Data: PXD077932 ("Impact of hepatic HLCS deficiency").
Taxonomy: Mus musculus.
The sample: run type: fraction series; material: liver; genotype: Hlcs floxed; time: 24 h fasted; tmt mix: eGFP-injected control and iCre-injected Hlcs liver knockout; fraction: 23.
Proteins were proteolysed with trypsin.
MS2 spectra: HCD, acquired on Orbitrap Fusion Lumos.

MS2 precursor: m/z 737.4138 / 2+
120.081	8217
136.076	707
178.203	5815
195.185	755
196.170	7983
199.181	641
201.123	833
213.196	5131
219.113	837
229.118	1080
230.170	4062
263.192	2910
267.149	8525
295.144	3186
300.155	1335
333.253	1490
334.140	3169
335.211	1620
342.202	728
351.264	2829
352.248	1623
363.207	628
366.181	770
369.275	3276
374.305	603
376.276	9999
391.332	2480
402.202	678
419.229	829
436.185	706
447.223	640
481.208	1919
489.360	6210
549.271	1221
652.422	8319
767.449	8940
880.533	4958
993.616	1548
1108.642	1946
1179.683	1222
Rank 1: FFADLLDYIK(tmt)
Assignment confidence: firm, 99%
Theoretical neutral mass: 1472.8118 Da
Precursor error: +0.8 ppm
Share of listed intensity explained: 66%
Bond coverage: 8 of 9
Protein's organism: Mus musculus
Neutral mass: 1472.813 Da
Residues whose order the peaks leave open: none
Identified fragments:
  120.081 imm(F)
  136.076 imm(Y)
  201.123 internal DL-28
  219.113 internal FA
  229.118 internal DL
  230.170 whole tag
  267.149 a2
  295.144 b2
  300.155 internal ADL
  334.140 internal FAD
  342.202 internal DLL
  366.181 b3
  376.276 y1
  447.223 internal FADL
  481.208 b4
  489.360 y2
  652.422 y3
  767.449 y4
  880.533 y5
  993.616 y6
  1108.642 y7
  1179.683 y8